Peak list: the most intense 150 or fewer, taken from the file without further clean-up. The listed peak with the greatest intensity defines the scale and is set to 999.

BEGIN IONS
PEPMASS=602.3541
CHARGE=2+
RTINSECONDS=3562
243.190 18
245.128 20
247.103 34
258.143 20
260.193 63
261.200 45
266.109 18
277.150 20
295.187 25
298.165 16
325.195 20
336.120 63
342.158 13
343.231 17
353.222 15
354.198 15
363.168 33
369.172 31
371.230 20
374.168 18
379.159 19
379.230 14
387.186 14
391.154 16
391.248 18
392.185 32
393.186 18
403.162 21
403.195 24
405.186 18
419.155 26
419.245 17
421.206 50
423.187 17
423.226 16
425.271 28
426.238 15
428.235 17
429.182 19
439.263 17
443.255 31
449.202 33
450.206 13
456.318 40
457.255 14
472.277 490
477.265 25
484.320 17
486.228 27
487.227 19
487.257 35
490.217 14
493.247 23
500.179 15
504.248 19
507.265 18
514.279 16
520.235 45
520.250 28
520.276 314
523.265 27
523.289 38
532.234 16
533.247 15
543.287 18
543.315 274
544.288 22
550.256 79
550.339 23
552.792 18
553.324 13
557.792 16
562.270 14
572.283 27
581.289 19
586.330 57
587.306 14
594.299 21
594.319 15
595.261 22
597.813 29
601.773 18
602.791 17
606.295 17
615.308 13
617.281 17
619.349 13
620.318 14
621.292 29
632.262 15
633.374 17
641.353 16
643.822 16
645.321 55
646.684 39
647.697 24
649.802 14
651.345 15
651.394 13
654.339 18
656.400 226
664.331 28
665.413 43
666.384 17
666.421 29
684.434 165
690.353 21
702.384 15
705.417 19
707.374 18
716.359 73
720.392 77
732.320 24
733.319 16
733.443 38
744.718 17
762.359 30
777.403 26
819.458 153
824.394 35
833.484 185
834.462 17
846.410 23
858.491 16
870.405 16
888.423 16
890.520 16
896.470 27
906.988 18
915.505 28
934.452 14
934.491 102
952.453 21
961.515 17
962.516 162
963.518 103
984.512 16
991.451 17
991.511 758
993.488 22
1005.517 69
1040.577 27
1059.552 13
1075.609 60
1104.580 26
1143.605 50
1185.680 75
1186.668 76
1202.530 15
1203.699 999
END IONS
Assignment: KIEITVPFEK
P(correct): 99%
Mods: none; Molecular formula: C57H94N12O16; Calculated mass: 1202.6911 Da; Error: +2.1 ppm; Bond coverage: 7 of 9; From protein: Putative auto-transporter adhesin, head GIN domain (SAMN05444388_115106, A0A1M5V383); Position in protein: 100-109; Measured neutral mass: 1202.694 Da; Residues the ladder does not order: F8-K10
Matched peaks: 423.23 y3 | 520.28 y4 | 619.35 y5 | 720.39 y6 | 833.48 y7 | 962.52 y8 | 1075.61 y9 | 371.23 b3 | 484.32 b4 | 684.43 b6 | 391.25 b7^2+ | 258.14 y2-18 | 702.38 y6-18 | 353.22 b3-18 | 354.20 b3-17 | 1040.58 b9-17 | 343.23 a3 | 456.32 a4 | 1203.70 prec | 963.52 y8 isotope

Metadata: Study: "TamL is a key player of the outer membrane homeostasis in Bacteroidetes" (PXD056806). The sample material stems from Flavobacterium johnsoniae. Experimental condition: medium: CYE medium. Proteins were digested with trypsin. The instrument in this experiment was timsTOF Pro.